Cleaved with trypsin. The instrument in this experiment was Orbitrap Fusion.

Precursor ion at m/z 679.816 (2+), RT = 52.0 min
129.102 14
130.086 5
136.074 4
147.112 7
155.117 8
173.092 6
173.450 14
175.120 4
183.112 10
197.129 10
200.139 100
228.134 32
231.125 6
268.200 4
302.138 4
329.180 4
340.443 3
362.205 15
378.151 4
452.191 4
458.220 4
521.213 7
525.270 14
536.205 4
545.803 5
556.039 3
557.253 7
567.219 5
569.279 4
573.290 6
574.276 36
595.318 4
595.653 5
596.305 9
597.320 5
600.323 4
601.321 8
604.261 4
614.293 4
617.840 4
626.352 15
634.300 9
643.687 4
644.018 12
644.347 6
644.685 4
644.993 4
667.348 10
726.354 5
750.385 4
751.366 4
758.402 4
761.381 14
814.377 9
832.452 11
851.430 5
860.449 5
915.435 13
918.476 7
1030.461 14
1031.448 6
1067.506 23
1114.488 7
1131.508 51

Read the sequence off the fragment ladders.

The precursor's neutral mass is 1357.617 Da, given m/z 679.816 and charge 2+.

In the y series, reading runs from the C-terminus and begins at water plus a proton (19.018):
y1 147.112: +128.094 = K
y3 362.205: +215.093 = maybe N + T, or Q + S; order not shown
y4 525.270: +163.065 = Y
y5 596.305: +71.035 = A
y6 667.348: +71.043 = A
y7 814.377: +147.029 = M(+15.99)
y8 915.435: +101.058 = T
y9 1030.461: +115.026 = D
y10 1131.508: +101.047 = T
Whole peptide (MH+) minus the last y ion: 227.12 = maybe L/I + N, or Q + V; order not shown

b ions, from the N-terminus, starting at a proton (1.007):
b2 228.134: +227.127 = maybe A + R, or L/I + N, or Q + V; order not shown
b3 329.180: +101.046 = T

Result: {227.127}TDTM(ox)AAY{215.093}K, incomplete where a mass is shown.

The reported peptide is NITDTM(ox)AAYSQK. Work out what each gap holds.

- NI: calculated 227.127, observed 227.127
- SQ: calculated 215.091, observed 215.093
Total: 1357.618 Da calculated, 1357.617 Da from the precursor.

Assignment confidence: 99%
Identified fragments:
y_1-H2O	129.10
y_1-NH3	130.09
immonium Y	136.07
y_1	147.11
a_2	200.14
b_2	228.13
b_3	329.18
y_3	362.21
y_8^2	458.22
y_4	525.27
y_10-H2O^2	557.25
y_5	596.31
y_11-NH3^2	614.29
y_6	667.35
y_7-CH4SO	750.39
y_7	814.38
y_8-CH4SO	851.43
y_8	915.44
y_9	1030.46
y_10-CH4SO	1067.51
y_10-NH3	1114.49
y_10	1131.51